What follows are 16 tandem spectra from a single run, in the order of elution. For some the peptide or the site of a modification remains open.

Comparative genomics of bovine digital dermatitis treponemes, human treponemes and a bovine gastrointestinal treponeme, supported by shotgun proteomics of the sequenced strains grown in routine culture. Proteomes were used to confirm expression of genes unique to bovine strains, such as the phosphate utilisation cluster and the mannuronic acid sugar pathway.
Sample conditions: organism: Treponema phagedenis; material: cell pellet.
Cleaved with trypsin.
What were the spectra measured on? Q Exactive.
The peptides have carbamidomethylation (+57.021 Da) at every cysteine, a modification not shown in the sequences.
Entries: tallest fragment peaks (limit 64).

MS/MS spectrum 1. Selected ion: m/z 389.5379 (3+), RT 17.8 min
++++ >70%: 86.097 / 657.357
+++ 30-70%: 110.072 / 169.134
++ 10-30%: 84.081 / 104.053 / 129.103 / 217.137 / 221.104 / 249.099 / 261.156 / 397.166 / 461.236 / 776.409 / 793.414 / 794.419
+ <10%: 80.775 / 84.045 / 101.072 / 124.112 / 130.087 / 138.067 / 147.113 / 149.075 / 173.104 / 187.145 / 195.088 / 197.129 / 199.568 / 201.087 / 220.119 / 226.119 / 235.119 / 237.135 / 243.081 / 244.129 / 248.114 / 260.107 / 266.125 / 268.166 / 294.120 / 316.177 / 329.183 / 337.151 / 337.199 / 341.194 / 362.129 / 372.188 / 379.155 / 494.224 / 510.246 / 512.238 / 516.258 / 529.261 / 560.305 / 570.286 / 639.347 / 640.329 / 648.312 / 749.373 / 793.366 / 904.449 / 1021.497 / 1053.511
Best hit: IMQHPVAENK
Match confidence: 99%
Precursor mass error: +0.4 ppm
Bonds covered: 7 of 9
Matched peaks:
84.045  imm E-H2O
84.081  imm K-NH3
86.097  imm L/I
101.072  imm Q
104.053  imm M
110.072  imm H
129.103  y1-H2O
130.087  y1-NH3
147.113  y1
169.134  PV-CO internal
197.129  PV internal
201.087  AE internal
217.137  a2
235.119  HP internal
244.129  y2-NH3
260.107  MQ internal
261.156  y2
266.125  QH internal
268.166  PVA internal
329.183  y6++
372.188  y3-H2O
397.166  MQH internal
461.236  y4
510.246  b4
560.305  y5
639.347  y6-H2O
640.329  y6-NH3
657.357  y6
776.409  y7-H2O
794.419  y7
1053.511  y9

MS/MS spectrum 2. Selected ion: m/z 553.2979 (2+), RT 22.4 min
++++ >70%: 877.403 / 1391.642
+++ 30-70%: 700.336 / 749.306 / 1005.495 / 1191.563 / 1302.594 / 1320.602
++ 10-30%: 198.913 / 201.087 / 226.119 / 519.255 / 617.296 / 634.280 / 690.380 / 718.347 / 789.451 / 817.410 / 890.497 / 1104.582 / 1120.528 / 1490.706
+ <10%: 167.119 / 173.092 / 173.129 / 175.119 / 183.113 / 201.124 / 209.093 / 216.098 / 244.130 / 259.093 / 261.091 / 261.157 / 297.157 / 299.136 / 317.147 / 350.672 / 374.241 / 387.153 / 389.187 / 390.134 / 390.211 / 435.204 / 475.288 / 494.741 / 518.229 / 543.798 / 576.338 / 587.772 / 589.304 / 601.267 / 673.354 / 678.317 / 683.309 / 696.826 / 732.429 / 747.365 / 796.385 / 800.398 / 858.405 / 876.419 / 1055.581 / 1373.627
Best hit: TNTVNTTLNK
Match confidence: 90%
Precursor mass error: +3.4 ppm
Bonds covered: 7 of 9
Matched peaks:
216.098  b2
244.130  y2-NH3
261.157  y2
299.136  b3-H2O
317.147  b3
374.241  y3
475.288  y4
576.338  y5
673.354  y6-NH3
690.380  y6
789.451  y7
890.497  y8

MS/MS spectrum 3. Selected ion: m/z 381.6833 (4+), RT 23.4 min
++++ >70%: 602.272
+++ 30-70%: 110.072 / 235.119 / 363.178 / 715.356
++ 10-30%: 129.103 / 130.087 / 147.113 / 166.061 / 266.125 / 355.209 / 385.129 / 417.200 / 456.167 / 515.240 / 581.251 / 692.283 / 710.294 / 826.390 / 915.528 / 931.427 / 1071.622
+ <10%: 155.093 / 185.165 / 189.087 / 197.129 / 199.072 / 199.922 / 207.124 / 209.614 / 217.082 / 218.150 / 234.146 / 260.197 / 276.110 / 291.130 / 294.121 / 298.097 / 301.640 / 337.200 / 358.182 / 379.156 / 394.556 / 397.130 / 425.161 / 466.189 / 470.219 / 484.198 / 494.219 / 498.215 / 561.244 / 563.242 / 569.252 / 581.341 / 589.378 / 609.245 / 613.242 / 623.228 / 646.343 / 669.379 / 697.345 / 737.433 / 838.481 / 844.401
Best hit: VPHQMSELSCHAK
Match confidence: 99%
Precursor mass error: +1.3 ppm
Bonds covered: 9 of 12
Matched peaks:
110.072  imm H
129.103  y1-H2O
130.087  y1-NH3
147.113  y1
189.087  SE-CO internal
197.129  b2
199.072  SE-H2O internal
207.124  PH-CO internal
217.082  SE internal
218.150  y2
235.119  PH internal
266.125  HQ internal
298.097  CH internal
301.640  y5++
337.200  y3-H2O
355.209  y3
358.182  y6++
363.178  PHQ internal
385.129  SCH internal
417.200  SELS internal
456.167  SCHA internal
484.198  HQMS internal
494.219  PHQM internal
498.215  y4-NH3
515.240  y4
581.251  PHQMS internal
602.272  y5
697.345  y6-H2O
710.294  PHQMSE internal
715.356  y6
826.390  y7-H2O
844.401  y7
931.427  y8

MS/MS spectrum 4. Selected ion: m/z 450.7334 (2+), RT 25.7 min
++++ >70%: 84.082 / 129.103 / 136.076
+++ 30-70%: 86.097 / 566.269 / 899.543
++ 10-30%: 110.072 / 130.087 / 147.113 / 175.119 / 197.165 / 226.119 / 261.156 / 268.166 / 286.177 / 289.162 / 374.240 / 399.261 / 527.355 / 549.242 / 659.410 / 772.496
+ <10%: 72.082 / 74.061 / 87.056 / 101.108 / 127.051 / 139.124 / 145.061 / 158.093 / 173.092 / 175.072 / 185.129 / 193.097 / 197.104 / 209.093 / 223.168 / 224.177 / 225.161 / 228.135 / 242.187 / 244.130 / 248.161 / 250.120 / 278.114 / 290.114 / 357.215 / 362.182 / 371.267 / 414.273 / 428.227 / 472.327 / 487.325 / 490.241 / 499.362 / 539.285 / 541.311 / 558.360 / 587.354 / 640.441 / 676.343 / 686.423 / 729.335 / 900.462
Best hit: (pyro)-QIHAGYTK
Match confidence: 99%
Precursor mass error: +2.4 ppm
Bonds covered: 5 of 7
Matched peaks:
74.061  imm T
84.082  imm K-NH3
86.097  imm L/I
101.108  imm K
110.072  imm H
129.103  y1-H2O
130.087  y1-NH3
136.076  imm Y
147.113  y1
248.161  y2
362.182  b3
490.241  b5
539.285  y5
676.343  y6
900.462  parent
Probably mixed in: KLTAIINK/2 at m/z 450.80, with b2 242.187, y2 261.156, y3 374.240, b4 414.273, y4 487.325, b5 527.355, y5 558.360, b6 640.441, y6 659.410, y7 772.496

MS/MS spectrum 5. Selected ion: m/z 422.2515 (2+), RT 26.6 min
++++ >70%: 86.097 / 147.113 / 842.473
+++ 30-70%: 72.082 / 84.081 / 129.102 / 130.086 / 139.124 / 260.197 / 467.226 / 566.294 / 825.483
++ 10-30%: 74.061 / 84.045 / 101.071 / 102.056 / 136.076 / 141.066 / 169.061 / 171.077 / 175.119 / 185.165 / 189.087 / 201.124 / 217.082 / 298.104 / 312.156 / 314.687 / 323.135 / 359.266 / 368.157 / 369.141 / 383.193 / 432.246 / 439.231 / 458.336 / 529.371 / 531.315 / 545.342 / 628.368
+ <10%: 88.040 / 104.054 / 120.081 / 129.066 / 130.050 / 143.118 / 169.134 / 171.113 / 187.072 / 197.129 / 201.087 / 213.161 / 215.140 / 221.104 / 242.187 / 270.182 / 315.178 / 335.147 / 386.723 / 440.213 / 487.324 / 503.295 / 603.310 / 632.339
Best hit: QGEAVVLK
Match confidence: 99%
Precursor mass error: +2.7 ppm
Bonds covered: 5 of 7
Matched peaks:
72.082  imm V
84.045  imm E-H2O
84.081  imm K-NH3
86.097  imm L/I
101.071  a1
102.056  imm E
129.102  y1-H2O
130.086  y1-NH3
143.118  AV-CO internal
147.113  y1
169.061  b2-NH3
171.113  AV internal
185.165  VL-CO internal
187.072  GE internal
201.087  EA internal
213.161  VL internal
242.187  y2-H2O
260.197  y2
270.182  AVV internal
298.104  b3-NH3
359.266  y3
368.157  b4-H2O
369.141  b4-NH3
458.336  y4
467.226  b5-H2O
529.371  y5
566.294  b6-H2O

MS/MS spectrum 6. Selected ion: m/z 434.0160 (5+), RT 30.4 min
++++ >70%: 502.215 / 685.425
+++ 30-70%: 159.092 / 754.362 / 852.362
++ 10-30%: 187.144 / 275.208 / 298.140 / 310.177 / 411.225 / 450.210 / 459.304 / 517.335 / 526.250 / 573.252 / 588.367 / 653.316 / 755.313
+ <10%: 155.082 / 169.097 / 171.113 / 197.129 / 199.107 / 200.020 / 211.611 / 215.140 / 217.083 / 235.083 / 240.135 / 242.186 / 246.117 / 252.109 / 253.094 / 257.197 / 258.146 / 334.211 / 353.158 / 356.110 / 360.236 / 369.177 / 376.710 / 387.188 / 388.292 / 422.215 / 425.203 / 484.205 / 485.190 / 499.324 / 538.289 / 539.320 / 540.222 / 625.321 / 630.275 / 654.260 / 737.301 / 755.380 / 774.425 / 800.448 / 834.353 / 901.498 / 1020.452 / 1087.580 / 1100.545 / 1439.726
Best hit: KEEDAGPTNHWTDPAELKK
Match confidence: 99%
Precursor mass error: +2.2 ppm
Bonds covered: 14 of 18
Matched peaks:
155.082  GP internal
159.092  imm W
169.097  PA internal
171.113  PT-CO internal
199.107  PT internal
217.083  TD internal
240.135  b2-H2O
242.186  LK internal
252.109  NH internal
257.197  y2-H2O
258.146  b2
275.208  y2
298.140  PAE internal
334.211  y6-H2O++
353.158  TNH internal
369.177  b3-H2O
387.188  b3
388.292  y3
411.225  PAEL internal
450.210  PTNH internal
484.205  b4-H2O
485.190  b4-NH3
499.324  y4-H2O
502.215  b4
517.335  y4
539.320  PAELK internal
540.222  HWTD internal
573.252  b5
588.367  y5
630.275  b6
685.425  y6
800.448  y7
901.498  y8
1087.580  y9
1439.726  y12

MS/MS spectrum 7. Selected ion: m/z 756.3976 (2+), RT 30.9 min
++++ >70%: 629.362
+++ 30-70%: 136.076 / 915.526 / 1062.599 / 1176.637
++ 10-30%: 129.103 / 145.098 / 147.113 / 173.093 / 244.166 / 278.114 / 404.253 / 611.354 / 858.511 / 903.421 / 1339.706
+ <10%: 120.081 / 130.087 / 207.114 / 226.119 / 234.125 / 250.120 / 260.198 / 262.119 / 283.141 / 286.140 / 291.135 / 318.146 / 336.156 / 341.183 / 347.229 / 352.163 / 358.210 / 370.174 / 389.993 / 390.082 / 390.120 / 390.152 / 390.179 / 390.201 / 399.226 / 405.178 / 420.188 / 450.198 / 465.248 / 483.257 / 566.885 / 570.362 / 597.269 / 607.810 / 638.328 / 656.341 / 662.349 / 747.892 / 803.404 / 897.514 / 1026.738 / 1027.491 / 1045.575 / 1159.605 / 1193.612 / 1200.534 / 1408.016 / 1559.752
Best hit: TAYNFGTKPQGSIK
Match confidence: 99%
Precursor mass error: +1.8 ppm
Bonds covered: 10 of 13
Matched peaks:
120.081  imm F
129.103  y1-H2O
130.087  y1-NH3
136.076  imm Y
145.098  a2
147.113  y1
173.093  b2
226.119  PQ internal
234.125  NF-CO internal
250.120  YN-CO internal
260.198  y2
262.119  NF internal
278.114  YN internal
283.141  PQG internal
318.146  b3-H2O
336.156  b3
347.229  y3
370.174  PQGS internal
404.253  y4
420.188  NFGT internal
450.198  b4
483.257  PQGSI internal
597.269  b5
611.354  y6-H2O
629.362  y6
747.892  parent-NH3++
858.511  y8
897.514  y9-H2O
915.526  y9
1045.575  y10-NH3
1062.599  y10
1159.605  y11-NH3
1176.637  y11
1339.706  y12

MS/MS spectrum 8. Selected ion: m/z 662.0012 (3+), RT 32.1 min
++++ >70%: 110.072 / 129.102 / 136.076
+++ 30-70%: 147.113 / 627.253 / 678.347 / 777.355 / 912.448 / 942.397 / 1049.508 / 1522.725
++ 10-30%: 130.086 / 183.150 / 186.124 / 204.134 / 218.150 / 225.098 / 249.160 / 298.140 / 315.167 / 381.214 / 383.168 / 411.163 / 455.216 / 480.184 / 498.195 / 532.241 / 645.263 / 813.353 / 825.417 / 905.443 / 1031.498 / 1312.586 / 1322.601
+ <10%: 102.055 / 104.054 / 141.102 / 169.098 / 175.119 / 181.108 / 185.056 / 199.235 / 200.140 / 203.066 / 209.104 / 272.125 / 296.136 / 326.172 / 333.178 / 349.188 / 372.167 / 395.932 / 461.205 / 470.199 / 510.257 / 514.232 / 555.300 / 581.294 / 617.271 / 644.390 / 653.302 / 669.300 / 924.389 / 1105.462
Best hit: IYGKPIDEYKGNCIEGK
Match confidence: 90%
Precursor mass error: +2.3 ppm
Bonds covered: 6 of 16
Matched peaks:
102.055  imm E
129.102  y1-H2O
130.086  y1-NH3
136.076  imm Y
147.113  y1
186.124  y2-H2O
204.134  y2
249.160  a2
315.167  y3-H2O
326.172  PID internal
333.178  y3
349.188  YGK internal
455.216  PIDE internal
777.355  y7
1312.586  y11
1522.725  y13

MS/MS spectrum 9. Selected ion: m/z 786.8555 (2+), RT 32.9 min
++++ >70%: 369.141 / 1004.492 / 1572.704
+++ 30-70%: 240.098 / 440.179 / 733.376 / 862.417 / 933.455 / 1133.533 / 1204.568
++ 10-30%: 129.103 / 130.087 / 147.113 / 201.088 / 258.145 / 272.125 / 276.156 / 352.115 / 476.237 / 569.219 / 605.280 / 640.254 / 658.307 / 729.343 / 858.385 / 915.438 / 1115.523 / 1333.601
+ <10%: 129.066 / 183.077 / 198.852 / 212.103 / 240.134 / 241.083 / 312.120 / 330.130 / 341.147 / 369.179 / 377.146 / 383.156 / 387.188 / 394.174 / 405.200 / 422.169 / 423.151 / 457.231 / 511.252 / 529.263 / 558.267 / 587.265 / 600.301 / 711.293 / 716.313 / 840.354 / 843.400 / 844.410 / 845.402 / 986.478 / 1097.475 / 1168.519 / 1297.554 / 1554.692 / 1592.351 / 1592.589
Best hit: (pyro)-QQEAEAAEKEAEEK
Match confidence: 99%
Precursor mass error: +0.8 ppm
Bonds covered: 12 of 13
Matched peaks:
129.103  y1-H2O
130.087  y1-NH3
147.113  y1
183.077  EA-H2O internal
201.088  EA internal
212.103  a2
240.098  b2
258.145  y2-H2O
272.125  AEA internal
276.156  y2
312.120  EAE-H2O internal
330.130  EAE internal
341.147  a3
352.115  b3-NH3
369.141  b3
387.188  y3-H2O
405.200  y3
422.169  b4-H2O
423.151  b4-NH3
440.179  b4
476.237  y4
558.267  y10-H2O++
569.219  b5
587.265  y5-H2O
605.280  y5
640.254  b6
658.307  y12-H2O++
711.293  b7
733.376  y6
844.410  y7-H2O
862.417  y7
915.438  y8-H2O
933.455  y8
986.478  y9-H2O
1004.492  y9
1097.475  b10
1115.523  y10-H2O
1133.533  y10
1168.519  b11
1204.568  y11
1297.554  b12
1333.601  y12
1572.704  parent

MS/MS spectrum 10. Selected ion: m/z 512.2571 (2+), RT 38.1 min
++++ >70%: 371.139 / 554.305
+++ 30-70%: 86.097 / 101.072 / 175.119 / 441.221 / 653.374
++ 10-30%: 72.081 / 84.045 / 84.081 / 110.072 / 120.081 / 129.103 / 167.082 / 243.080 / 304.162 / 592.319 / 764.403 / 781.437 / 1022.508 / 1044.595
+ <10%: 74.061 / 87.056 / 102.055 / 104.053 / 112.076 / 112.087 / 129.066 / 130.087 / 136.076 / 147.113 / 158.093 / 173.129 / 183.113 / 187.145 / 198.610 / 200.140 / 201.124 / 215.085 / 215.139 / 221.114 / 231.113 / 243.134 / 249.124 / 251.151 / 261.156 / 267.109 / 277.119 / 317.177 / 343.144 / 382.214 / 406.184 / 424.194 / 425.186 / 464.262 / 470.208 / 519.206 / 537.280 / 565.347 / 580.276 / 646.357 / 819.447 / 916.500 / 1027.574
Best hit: (pyro)-QMQVLHER
Match confidence: 99%
Precursor mass error: +2.8 ppm
Bonds covered: 6 of 7
Matched peaks:
72.081  imm V
84.045  a1
86.097  imm L/I
101.072  imm Q
102.055  imm E
104.053  imm M
110.072  imm H
112.087  imm R-NH3
158.093  y1-NH3
175.119  y1
215.085  a2
243.080  b2
251.151  LH internal
267.109  HE internal
304.162  y2
343.144  a3
371.139  b3
382.214  y6-H2O++
424.194  y3-NH3
441.221  y3
470.208  b4
537.280  y4-NH3
554.305  y4
653.374  y5
764.403  y6-NH3
781.437  y6

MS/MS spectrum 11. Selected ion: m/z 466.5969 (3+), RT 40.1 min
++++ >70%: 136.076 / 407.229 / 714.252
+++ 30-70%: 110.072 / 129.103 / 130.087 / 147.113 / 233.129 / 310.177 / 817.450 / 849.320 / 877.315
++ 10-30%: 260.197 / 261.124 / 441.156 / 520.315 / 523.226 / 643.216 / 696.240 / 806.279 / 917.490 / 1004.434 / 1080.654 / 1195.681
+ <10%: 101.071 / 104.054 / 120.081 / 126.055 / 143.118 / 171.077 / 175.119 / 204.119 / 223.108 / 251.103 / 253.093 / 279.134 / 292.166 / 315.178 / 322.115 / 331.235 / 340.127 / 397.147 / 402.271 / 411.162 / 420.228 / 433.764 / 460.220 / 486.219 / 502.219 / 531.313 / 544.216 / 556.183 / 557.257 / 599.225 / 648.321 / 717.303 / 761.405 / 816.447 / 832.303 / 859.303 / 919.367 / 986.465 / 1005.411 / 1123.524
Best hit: YRLNRYEAALK with an M+1 precursor
Match confidence: 85%
Bonds covered: 5 of 10
Matched peaks:
129.103  y1-H2O
130.087  y1-NH3
136.076  imm Y
147.113  y1
260.197  y2
331.235  y3
402.271  y4
531.313  y5
Probably mixed in: ASDHGMDYLPYK/3 at m/z 466.21, with y2 310.177, y3 407.229, b4 411.162, y4 520.315, b6 599.225, b7 714.252, b8 877.315, y8 986.465, y9 1123.524

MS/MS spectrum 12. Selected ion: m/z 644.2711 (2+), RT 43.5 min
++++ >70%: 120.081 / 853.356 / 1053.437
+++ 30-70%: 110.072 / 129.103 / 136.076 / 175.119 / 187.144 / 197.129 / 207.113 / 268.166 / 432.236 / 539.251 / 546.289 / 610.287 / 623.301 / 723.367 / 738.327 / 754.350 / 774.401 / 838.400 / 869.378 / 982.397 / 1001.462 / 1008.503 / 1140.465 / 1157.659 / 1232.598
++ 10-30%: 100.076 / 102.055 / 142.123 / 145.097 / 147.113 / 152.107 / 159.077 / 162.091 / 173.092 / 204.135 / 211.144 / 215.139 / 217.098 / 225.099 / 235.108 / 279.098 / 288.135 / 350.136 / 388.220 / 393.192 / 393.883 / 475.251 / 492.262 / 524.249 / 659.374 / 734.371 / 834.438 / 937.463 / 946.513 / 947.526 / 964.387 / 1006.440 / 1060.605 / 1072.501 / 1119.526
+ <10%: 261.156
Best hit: FSAEDDMVMSR
Match confidence: 99%
Precursor mass error: +0.4 ppm
Bonds covered: 9 of 10
Matched peaks:
102.055  imm E
120.081  imm F
175.119  y1
207.113  a2
217.098  b2-H2O
235.108  b2
288.135  b3-H2O
393.192  y3
492.262  y4
623.301  y5
738.327  y6
853.356  y7
964.387  y8-H2O
982.397  y8
1053.437  y9
1140.465  y10
Probably mixed in: LTAYDIASM(ox)TGK/2 at m/z 643.82, with y1 147.113, y2 204.135, b2 215.139, y5 539.251, y6 610.287, y7 723.367, y8 838.400, y9 1001.462, y10 1072.501

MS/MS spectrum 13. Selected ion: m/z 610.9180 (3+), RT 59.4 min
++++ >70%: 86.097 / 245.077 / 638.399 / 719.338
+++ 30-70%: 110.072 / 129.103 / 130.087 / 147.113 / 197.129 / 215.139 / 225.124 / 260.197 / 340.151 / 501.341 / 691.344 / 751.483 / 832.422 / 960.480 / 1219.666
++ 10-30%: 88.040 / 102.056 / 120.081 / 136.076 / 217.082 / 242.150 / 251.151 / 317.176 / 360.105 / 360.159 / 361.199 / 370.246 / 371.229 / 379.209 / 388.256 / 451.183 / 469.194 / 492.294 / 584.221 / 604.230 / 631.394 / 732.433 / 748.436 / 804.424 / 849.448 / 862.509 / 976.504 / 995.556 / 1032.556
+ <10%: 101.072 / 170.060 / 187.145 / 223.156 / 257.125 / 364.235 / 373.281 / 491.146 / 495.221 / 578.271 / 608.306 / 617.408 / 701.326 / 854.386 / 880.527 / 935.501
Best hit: ECGCNWAVFETGMGGR
Match confidence: 60%
Matched peaks:
102.056  a1
120.081  imm F
578.271  y6
854.386  y8
Probably mixed in: ELDEDMLIIK/2 at m/z 609.82, with y1 147.113, y2 260.197, y3 373.281, y5 617.408, y6 732.433, y8 976.504

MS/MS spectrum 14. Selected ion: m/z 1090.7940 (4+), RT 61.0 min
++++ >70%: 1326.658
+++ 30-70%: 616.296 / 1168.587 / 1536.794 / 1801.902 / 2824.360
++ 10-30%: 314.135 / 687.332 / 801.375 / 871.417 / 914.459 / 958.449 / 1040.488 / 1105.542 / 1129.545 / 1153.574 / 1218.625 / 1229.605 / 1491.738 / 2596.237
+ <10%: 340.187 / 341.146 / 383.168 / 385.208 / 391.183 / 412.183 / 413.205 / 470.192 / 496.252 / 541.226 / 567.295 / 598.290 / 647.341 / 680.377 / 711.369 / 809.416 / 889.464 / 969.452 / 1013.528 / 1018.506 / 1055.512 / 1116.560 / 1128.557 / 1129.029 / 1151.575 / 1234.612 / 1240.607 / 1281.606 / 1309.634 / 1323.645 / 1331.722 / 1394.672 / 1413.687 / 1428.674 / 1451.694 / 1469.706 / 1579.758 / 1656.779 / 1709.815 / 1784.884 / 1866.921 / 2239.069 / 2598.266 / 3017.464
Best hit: LANEADKESPLPENAEGFSKEPIEVEPLPTDVLNAPQDEK
Match confidence: 90%
Precursor mass error: +4.3 ppm
Bonds covered: 18 of 39
Matched peaks:
314.135  ESP internal
340.187  LPE internal
341.146  PEN internal
391.183  y3
412.183  PENA internal
413.205  PTDV internal
470.192  PQDE internal
541.226  PENAE internal
598.290  y5-H2O
616.296  y5
687.332  y6
711.369  y13-H2O++
801.375  y7
871.417  b8
914.459  y8
958.449  b9
1013.528  y9
1055.512  b10
1128.557  y10
1129.029  b21++
1168.587  b11
1229.605  y11
1309.634  y12-NH3
1326.658  y12
1394.672  b13
1536.794  y14
1579.758  b15
2239.069  b21-H2O
2596.237  b24
2824.360  b26
3017.464  b28-NH3

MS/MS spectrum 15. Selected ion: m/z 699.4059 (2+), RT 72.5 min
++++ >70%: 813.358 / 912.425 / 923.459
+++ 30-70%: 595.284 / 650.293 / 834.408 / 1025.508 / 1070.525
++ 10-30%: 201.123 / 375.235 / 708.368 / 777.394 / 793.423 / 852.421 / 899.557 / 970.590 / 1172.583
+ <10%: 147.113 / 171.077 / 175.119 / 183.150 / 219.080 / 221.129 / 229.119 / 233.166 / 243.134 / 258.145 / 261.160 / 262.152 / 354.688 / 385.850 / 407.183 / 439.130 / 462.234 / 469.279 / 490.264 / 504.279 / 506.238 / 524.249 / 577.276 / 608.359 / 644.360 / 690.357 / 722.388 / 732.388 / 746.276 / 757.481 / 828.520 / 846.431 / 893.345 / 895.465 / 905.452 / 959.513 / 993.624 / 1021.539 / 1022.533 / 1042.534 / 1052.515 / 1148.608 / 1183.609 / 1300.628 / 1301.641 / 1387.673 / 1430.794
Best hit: DLAQAAAAALILEK
Match confidence: 90%
Precursor mass error: +3.3 ppm
Bonds covered: 6 of 13
Matched peaks:
147.113  y1
201.123  a2
229.119  b2
258.145  y2-H2O
757.481  y7
828.520  y8
899.557  y9
970.590  y10
Probably mixed in: HASLDALSGAFLVYCDLSR/3 at m/z 699.01, with y1 175.119, y2 262.152, y3 375.235, y4 490.264, b5 524.249, b6 595.284, y5 650.293, b7 708.368, y6 813.358, b9 852.421, y7 912.425, b10 923.459, y8 1025.508, b11 1070.525, y9 1172.583, b12 1183.609, y12 1387.673

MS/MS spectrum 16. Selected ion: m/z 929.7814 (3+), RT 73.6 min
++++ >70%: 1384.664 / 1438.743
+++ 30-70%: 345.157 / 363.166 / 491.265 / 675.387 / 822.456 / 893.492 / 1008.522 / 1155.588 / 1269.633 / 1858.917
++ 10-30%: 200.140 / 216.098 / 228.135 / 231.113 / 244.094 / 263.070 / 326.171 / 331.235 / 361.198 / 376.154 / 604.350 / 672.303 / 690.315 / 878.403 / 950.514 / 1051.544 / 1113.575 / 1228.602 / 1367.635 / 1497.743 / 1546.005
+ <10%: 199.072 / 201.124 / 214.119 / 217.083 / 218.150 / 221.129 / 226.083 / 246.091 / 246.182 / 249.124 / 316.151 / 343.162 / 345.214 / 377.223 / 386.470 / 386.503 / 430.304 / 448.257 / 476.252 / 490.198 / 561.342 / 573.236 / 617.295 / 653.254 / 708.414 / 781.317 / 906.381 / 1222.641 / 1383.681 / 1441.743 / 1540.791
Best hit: M(ox)DINTVSEVNETPLDYQNFMVLAK
Match confidence: 99%
Precursor mass error: +2.9 ppm
Bonds covered: 15 of 23
Matched peaks:
199.072  b2-CH4SO
200.140  y2-H2O
201.124  y2-NH3
218.150  y2
263.070  b2
316.151  VSE internal
326.171  PLD internal
331.235  y3
343.162  DIN internal
376.154  b3
430.304  y4
490.198  b4
561.342  y5
573.236  b5-H2O
617.295  PLDYQ internal
672.303  b6-H2O
690.315  b6
708.414  y6
822.456  y7
906.381  b8
950.514  y8
1113.575  y9
1228.602  y10
1438.743  y12